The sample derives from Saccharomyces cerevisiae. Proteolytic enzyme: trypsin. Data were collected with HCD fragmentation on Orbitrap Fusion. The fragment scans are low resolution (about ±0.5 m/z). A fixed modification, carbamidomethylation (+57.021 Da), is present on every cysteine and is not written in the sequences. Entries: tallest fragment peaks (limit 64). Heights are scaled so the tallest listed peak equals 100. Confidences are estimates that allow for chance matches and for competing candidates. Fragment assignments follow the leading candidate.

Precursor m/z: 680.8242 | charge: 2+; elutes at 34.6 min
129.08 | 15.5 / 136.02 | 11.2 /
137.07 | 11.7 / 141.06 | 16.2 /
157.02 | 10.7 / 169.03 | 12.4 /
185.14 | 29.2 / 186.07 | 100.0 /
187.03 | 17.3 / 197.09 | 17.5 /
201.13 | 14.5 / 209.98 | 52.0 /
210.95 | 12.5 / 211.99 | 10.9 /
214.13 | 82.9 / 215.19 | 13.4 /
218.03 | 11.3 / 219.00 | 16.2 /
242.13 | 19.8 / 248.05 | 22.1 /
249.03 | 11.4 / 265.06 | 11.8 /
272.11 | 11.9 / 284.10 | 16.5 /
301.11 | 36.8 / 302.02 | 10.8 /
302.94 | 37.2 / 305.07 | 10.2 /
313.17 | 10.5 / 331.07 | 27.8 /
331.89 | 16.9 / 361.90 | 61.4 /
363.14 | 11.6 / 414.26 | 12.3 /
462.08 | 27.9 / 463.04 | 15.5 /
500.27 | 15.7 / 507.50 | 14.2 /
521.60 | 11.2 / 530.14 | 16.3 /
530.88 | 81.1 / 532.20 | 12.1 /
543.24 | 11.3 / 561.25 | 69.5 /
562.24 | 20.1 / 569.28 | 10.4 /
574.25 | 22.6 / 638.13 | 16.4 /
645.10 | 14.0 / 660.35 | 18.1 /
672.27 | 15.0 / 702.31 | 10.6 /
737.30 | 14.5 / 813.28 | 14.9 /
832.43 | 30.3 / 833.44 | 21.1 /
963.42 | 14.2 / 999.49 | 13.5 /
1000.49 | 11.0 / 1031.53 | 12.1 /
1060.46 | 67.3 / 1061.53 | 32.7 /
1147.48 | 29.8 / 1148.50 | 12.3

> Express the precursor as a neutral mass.
Subtract 1.00728 from the m/z and multiply the result by 2: 1359.634 Da.

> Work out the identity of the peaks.
248.05 = y2 +TK, 363.14 = y3 +D, 561.25 = y5 +PT, 660.35 = y6 +V, 832.43 = y8 +GD, 963.42 = y9 +M, 1060.46 = y10 +P, 530.88 = y10 2+, 1147.48 = y11 +S, 574.25 = y11 2+, 214.13 = b2 +NV, 301.11 = b3 +S, 129.08 = y1-H2O, 543.24 = y5-H2O, 197.09 = b2-NH3, 284.10 = b3-NH3, 569.28 = b6-NH3, 186.07 = a2, 562.24 = y5 M+1, 833.44 = y8 M+1, 1061.53 = y10 M+1, 1148.50 = y11 M+1

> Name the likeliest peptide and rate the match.
NVSPMGDVPTDTK
Confidence: secure

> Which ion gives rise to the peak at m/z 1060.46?
m/z: 1060.46 | Ion: y10 | Description: the last 10 residues (PMGDVPTDTK), charge 1+

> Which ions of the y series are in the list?
y2, y3, y5, y6, y8, y9, y10 and y11.

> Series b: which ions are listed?
b2 and b3.

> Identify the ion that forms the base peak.
The signal at m/z 186.07 corresponds to a2, namely the first 2 residues (NV), charge 1+, minus CO.